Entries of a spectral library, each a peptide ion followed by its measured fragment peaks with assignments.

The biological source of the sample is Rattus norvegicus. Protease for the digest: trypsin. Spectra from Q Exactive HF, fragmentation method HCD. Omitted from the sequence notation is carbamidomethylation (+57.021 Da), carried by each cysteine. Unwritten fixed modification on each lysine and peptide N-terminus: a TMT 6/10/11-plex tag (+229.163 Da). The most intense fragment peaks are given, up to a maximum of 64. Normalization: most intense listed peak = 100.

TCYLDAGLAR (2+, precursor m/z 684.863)
110.072  3.9
112.088  4.3 immonium R-NH3
124.087  6.9
136.076  3.6 immonium Y
158.093  7.5 y1-NH3
173.149  4.6
175.119  44.5 y1
175.155  5.4
193.098  5.6
229.131  11.2 y2-NH3
230.171  52.7 cleaved tag
246.157  3.9 y2
248.181  5.2
272.172  11.9
273.212  4.0
278.113  9.0
301.209  7.4
303.221  4.4 a1
331.217  12.2 b1
343.256  4.0
359.029  3.8
376.276  15.3
388.240  4.6
416.259  4.4 y4
442.249  7.8
470.759  15.3
487.300  100.0 y5
491.249  7.6 b2
513.301  6.0
527.301  7.2
546.383  6.1
555.407  4.0
571.345  4.2
602.320  4.3 y6
631.383  5.0
652.887  14.6
653.842  21.3
654.312  10.8 b3
662.844  5.8
663.359  4.6
675.402  8.1
675.857  11.3 precursor-H2O++
676.376  9.9
687.462  14.2
715.409  4.4 y7
732.410  5.7
767.394  7.1 b4
822.422  4.4
833.499  4.5
856.512  5.3
878.484  5.6 y8
879.463  4.1
882.425  63.9 b5
953.464  5.3 b6
1010.485  24.6 b7
1038.504  11.8 y9
1067.600  5.4
1123.569  9.4 b8
1139.569  8.5
1140.555  5.2
1194.597  8.4 b9
1209.673  4.9
1210.645  20.3
1211.612  36.0
Reliability: 0.99

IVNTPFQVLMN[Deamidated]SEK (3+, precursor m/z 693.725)
101.071  17.7 immonium Q
102.055  6.1 immonium E
104.054  13.3 immonium M
120.081  13.0 immonium F
132.102  20.2
133.086  37.4
136.076  11.0
169.133  5.8
177.112  10.3
200.139  6.1
207.124  6.3
217.134  17.2 internal-PF-CO
230.170  27.0 cleaved tag
235.119  11.2
245.129  11.6 internal-PF
245.185  16.1
262.155  9.3
304.309  7.8
329.211  8.8
343.254  6.7 b1
368.731  12.3
373.188  45.7 internal-PFQ
376.276  58.7 y1
377.736  15.0
442.323  6.8 b2
450.780  6.5
451.274  9.3
459.278  23.0
505.321  29.0 y2
506.298  19.8
515.301  14.9
556.370  15.6 b3
559.816  9.0
564.840  21.0
592.352  52.7 y3
613.397  6.8
615.365  6.1
629.413  7.8
639.405  12.8 b4-H2O
657.415  100.0 b4
657.540  5.8
667.378  5.7
689.375  9.8
707.379  70.5 y4
713.346  7.6
727.341  20.8
727.845  26.0
743.945  5.7
783.882  12.0
787.451  8.2
805.416  9.4
820.409  5.7 y5-H2O
837.423  8.8
838.419  61.7 y5
860.923  5.8
861.423  11.4
901.536  26.1 b6
951.508  27.2 y6
1029.593  34.1 b7
1050.563  11.0 y7
1106.475  11.1
1128.662  17.9 b8
1219.559  11.3
1241.740  6.2 b9
Reliability: 0.99